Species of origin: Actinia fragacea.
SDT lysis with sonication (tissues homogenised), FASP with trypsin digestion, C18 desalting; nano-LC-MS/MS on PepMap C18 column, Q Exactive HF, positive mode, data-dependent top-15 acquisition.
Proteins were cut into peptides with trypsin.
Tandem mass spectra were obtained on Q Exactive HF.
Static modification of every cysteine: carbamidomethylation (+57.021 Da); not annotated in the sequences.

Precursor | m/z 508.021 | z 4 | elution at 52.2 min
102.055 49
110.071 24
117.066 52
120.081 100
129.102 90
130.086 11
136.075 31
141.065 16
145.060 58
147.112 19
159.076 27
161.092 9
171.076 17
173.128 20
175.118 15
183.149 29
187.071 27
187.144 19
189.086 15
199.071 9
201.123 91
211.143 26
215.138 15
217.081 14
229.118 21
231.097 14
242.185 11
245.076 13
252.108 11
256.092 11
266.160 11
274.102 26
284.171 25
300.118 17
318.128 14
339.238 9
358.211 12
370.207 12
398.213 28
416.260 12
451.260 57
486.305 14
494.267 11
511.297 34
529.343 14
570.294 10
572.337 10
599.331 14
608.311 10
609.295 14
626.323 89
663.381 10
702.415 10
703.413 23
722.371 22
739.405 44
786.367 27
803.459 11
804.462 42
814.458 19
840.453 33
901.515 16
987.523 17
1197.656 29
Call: SGESTEIKPLFTLDINHK (confidence 0.99)
PTMs: none
Matched intensity: 77%
Backbone bonds with an ion: 12 of 17
Protein match: Translocon-associated protein subunit delta (LOC116301435, A0A6P8II29)
Protein positions: 119-136
What each peak is:
102.055 49 E immonium
110.071 24 H immonium
117.066 52 a2
120.081 100 F immonium
129.102 90 y1-18
130.086 11 y1-17
136.075 31 none
141.065 16 none
145.060 58 b2
147.112 19 y1
159.076 27 internal-GE-28
161.092 9 internal-ST-28
171.076 17 internal-ST-18
173.128 20 none
175.118 15 none
183.149 29 internal-PL-28
187.071 27 internal-GE
187.144 19 internal-TL-28
189.086 15 internal-ST
199.071 9 internal-ES-18
201.123 91 internal-LD-28
211.143 26 internal-PL
215.138 15 internal-TL
217.081 14 internal-ES
229.118 21 internal-LD
231.097 14 internal-TE
242.185 11 internal-IK
245.076 13 none
252.108 11 internal-NH
256.092 11 b3-18
266.160 11 y2-18
274.102 26 b3
284.171 25 y2
300.118 17 internal-EST-18
318.128 14 internal-EST
339.238 9 internal-IKP
358.211 12 internal-PLF
370.207 12 y6^2+
398.213 28 y3
416.260 12 none
451.260 57 none
486.305 14 internal-KPLF
494.267 11 y8^2+
511.297 34 y4
529.343 14 none
570.294 10 none
572.337 10 none
599.331 14 y10^2+
608.311 10 y5-18
609.295 14 y5-17
626.323 89 y5
663.381 10 y11^2+
702.415 10 none
703.413 23 none
722.371 22 none
739.405 44 y6
786.367 27 none
803.459 11 none
804.462 42 none
814.458 19 none
840.453 33 y7
901.515 16 none
987.523 17 y8
1197.656 29 y10